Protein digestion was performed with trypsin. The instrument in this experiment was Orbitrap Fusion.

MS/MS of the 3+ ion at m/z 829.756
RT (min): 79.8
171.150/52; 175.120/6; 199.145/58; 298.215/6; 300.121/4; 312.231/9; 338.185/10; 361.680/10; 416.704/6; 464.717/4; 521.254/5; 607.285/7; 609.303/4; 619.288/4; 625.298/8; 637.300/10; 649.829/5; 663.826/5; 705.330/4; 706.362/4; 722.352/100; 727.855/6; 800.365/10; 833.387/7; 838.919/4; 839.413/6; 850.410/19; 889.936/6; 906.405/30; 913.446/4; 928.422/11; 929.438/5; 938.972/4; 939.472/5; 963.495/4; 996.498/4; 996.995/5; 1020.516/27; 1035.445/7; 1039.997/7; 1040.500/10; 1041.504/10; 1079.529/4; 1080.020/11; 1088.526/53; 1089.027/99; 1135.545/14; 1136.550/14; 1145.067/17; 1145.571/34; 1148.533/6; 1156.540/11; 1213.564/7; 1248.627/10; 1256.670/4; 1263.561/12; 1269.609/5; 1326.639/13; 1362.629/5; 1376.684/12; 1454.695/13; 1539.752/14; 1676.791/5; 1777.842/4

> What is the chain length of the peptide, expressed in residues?
Its length is 22 residues.

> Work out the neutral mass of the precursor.
Multiplying (m/z − 1.00728) by 3 gives a neutral mass of 2486.246 Da.

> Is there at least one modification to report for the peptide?
No, there is none to report.

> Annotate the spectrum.
175.12 (y1 +R), 338.19 (y2 +Y), 625.30 (y5 +GTE), 722.35 (y6 +P), 361.68 (y6²⁺), 850.41 (y7 +Q), 963.50 (y8 +L), 1020.52 (y9 +G), 1135.55 (y10 +D), 1248.63 (y11 +L), 1376.68 (y12 +Q), 1539.75 (y13 +Y), 838.92 (y14²⁺ +H), 938.97 (y16²⁺ +VT), 1040.00 (y18²⁺ +SD), 1088.53 (y19²⁺ +P), 1145.07 (y20²⁺ +L), 199.15 (b2 +VV), 312.23 (b3 +L), 607.29 (y5-H2O), 705.33 (y6-NH3), 833.39 (y7-NH3), 416.70 (y7-H2O²⁺), 1079.53 (y19-H2O²⁺), 1080.02 (y19-NH3²⁺), 1136.55 (y20-NH3²⁺), 171.15 (a2), 300.12 (internal-PSD), 637.30 (internal-PSDVTH), 839.41 (y14²⁺ 13C), 939.47 (y16²⁺ 13C), 1040.50 (y18²⁺ 13C), 1089.03 (y19²⁺ 13C), 1145.57 (y20²⁺ 13C)

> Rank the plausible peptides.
{"VVLPSDVTHYQLDGLQPGTEYR": "very strong"}

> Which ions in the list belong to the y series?
y1, y2, y5, y6, y7, y8, y9, y10, y11, y12, y13, y14, y16, y18, y19 and y20.